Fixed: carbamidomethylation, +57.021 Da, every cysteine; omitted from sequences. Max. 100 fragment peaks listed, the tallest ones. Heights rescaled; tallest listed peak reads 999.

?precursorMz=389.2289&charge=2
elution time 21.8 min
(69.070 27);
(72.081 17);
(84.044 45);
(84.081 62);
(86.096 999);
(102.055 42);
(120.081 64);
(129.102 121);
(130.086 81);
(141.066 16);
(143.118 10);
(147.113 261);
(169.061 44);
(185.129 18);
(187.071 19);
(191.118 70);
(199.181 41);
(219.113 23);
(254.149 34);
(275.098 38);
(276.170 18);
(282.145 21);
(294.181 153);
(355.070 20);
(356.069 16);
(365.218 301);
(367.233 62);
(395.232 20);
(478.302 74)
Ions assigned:
* 147.11 = y1
* 294.18 = y2
* 365.22 = y3
* 478.30 = y4
* 187.07 = b2
* 129.10 = y1-18
* 130.09 = y1-17
* 276.17 = y2-18
* 169.06 = b2-18
* 282.15 = b3-18
* 395.23 = b4-18
* 102.06 = a1
* 185.13 = int(IA)
* 191.12 = int(AF-28)
* 219.11 = int(AF)
* 84.04 = imm. E-18
* 84.08 = imm. K-17
* 86.10 = imm. L/I
* 120.08 = imm. F
Assignment: EGLIAFK, probability 99%
Calculated mass: 776.4432 Da
Intensity explained: 90%
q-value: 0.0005
Precursor neutral mass: 776.443 Da
Order not fixed by the main ion series: E1-G2

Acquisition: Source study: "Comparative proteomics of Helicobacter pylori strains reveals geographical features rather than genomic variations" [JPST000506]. The sample: organism: Helicobacter pylori. enzyme=trypsin.